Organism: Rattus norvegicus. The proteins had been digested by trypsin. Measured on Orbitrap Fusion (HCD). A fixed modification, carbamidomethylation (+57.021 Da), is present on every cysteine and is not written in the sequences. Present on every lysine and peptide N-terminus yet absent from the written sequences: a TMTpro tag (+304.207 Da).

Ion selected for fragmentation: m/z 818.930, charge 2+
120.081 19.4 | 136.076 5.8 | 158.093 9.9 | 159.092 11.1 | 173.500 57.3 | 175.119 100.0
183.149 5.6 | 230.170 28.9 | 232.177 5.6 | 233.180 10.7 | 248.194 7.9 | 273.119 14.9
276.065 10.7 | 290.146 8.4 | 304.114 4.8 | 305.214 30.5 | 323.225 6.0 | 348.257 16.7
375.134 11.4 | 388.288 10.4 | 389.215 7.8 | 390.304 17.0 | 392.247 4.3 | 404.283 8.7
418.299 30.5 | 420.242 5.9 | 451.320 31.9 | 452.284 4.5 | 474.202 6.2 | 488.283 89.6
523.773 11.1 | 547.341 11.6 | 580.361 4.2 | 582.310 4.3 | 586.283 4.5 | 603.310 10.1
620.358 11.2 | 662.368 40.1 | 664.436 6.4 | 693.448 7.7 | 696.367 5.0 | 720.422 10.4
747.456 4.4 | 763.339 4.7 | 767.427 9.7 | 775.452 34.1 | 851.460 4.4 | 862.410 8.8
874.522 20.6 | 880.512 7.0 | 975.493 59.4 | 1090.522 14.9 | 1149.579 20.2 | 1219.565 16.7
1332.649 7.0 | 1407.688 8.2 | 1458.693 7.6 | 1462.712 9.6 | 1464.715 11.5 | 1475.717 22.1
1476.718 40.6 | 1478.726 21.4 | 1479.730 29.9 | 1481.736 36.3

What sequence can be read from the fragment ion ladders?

Precursor m/z 818.930 at 2+ works out to 1635.845 Da neutral mass.

y series | from C-terminus | start H2O + H+ (19.018):
y1 175.119: +156.101 = R
y2 290.146: +115.027 = D
y3 389.215: +99.069 = V
y4 488.283: +99.068 = V
y5 603.310: +115.027 = D
y6 763.339: +160.029 = C(+57.02)
y7 862.410: +99.071 = V
y8 975.493: +113.083 = L/I
y9 1090.522: +115.029 = D
y10 1219.565: +129.043 = E
From the last y ion to the whole peptide (MH+): 417.29 = L/I with the terminal +304.21

From the N-terminus, the b series, with one proton (1.007) as its origin:
b1 418.299: +417.292 = L/I with the terminal +304.21
b2 547.341: +129.042 = E
b3 662.368: +115.027 = D
b4 775.452: +113.084 = L/I
b5 874.522: +99.070 = V
b7 1149.579: +275.057 = a gap that fits C(+57.02) + D (order open)

The spectrum is assigned to LEDLVCDVVDR, calculated mass 1635.846 Da. Telling L from I takes more than these masses.

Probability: 99%
Peak annotations: 158.093 (y(1)-17), 175.119 (y(1)), 273.119 (y(2)-17), 276.065 (internal CD), 290.146 (y(2)), 305.214 (intact tag), 375.134 (internal VCD), 389.215 (y(3)), 390.304 (a(1)), 418.299 (b(1)), 474.202 (internal VCDV), 488.283 (y(4)), 547.341 (b(2)), 586.283 (y(5)-17), 603.310 (y(5)), 662.368 (b(3)), 747.456 (a(4)), 763.339 (y(6)), 775.452 (b(4)), 862.410 (y(7)), 874.522 (b(5)), 975.493 (y(8)), 1090.522 (y(9)), 1149.579 (b(7)), 1219.565 (y(10))